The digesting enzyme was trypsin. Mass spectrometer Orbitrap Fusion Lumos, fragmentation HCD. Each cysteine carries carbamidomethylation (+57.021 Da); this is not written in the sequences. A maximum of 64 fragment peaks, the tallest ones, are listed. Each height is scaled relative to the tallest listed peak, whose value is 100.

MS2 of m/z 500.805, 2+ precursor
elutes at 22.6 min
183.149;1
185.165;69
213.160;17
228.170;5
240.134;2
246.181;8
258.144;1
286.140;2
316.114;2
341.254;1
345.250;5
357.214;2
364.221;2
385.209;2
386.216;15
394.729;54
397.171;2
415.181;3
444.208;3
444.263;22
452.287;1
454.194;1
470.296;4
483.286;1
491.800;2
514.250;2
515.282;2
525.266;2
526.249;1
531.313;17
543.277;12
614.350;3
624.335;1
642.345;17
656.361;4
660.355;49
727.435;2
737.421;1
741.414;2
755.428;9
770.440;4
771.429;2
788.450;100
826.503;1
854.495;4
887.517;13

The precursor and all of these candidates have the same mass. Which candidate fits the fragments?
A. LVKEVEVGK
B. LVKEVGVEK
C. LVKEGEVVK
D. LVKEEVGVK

C, peptide LVKEGEVVK.

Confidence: high, 99%
Explained peaks: 185.165 (a2), 213.160 (b2), 228.170 (y2-H2O), 240.134 (KE-H2O internal), 246.181 (y2), 258.144 (KE internal), 286.140 (GEV internal), 316.114 (EGE internal), 341.254 (b3), 345.250 (y3), 357.214 (VKE internal), 385.209 (GEVV internal), 386.216 (y7-NH3++), 394.729 (y7++), 415.181 (EGEV internal), 444.208 (KEGE internal), 444.263 (y8++), 452.287 (b4-H2O), 470.296 (b4), 491.800 (precursor-H2O++), 531.313 (y5), 642.345 (y6-H2O), 656.361 (b6), 660.355 (y6), 727.435 (a7), 737.421 (b7-H2O), 755.428 (b7), 770.440 (y7-H2O), 771.429 (y7-NH3), 788.450 (y7), 826.503 (a8), 854.495 (b8), 887.517 (y8)